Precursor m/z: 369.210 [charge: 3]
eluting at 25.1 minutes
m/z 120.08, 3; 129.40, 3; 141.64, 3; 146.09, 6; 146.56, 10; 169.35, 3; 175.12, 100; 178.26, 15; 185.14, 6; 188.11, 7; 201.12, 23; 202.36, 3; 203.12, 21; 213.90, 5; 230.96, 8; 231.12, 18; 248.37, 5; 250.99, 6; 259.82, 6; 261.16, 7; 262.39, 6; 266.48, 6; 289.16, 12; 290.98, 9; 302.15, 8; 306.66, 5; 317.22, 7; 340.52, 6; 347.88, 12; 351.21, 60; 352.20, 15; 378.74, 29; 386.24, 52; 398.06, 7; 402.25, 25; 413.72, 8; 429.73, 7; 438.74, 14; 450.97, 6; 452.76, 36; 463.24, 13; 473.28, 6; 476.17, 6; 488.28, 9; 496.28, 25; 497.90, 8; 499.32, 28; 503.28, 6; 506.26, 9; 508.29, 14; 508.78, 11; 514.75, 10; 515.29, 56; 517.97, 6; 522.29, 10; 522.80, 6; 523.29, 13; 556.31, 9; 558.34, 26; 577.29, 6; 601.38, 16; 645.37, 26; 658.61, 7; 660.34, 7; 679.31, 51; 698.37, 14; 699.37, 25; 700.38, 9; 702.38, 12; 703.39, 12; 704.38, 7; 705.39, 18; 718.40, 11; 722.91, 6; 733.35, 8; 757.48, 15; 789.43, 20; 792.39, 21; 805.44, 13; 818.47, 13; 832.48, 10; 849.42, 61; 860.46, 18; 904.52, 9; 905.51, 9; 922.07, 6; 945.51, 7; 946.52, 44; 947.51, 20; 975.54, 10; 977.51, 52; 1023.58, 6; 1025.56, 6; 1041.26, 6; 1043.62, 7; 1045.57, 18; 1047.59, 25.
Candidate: DRIKARM[Oxidation]SL
Certainty: 99%
Molecular formula: C45H84N16O14S
Calculated mass: 1104.6074 Da
Matched intensity: 17%
Cleavages seen: 7 of 8
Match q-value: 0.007
Organism: Homo sapiens
Measured neutral mass: 1104.608 Da
Stretches of unproven order: D1-R2
Peaks accounted for: 201.12 is y2-H2O; 289.16 is c2; 347.88 is precursor-CH4SO^3+; 352.20 is y6-H2O^2+; 402.25 is c3; 452.76 is c7^2+; 496.28 is c8^2+; 506.26 is z4; 577.29 is z5; 601.38 is c5; 703.39 is y6-H2O; 704.38 is y6-NH3; 705.39 is z6; 757.48 is c6; 818.47 is z7; 904.52 is c7

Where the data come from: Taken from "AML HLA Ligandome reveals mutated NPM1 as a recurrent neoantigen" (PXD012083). Species of origin: Homo sapiens. The study profiles HLA class I and class II (HLA-DR) ligandomes of primary acute myeloid leukemia tumor samples and two AML cell lines to look for endogenous neoantigens from recurrent shared mutations such as NPM1. Thirteen patient PBMC samples were each measured three times with complementary acquisition methods on an Orbitrap Elite, and the cell lines were measured on a Fusion Lumos. Cell lysis, HLA class I capture with W6/32 or HLA-DR capture with L243 on Protein A Sepharose, acetic acid elution, MWCO filtration, C18 StageTip desalting; nanoLC-MS/MS on in-house C18 columns, Orbitrap Elite (patients) or Fusion Lumos (cell lines). Sample details: clinical group: acute myeloid leukemia; extract: HLA-bound peptides (immunoprecipitation). Protease: none. Ions fragmented via EThcD.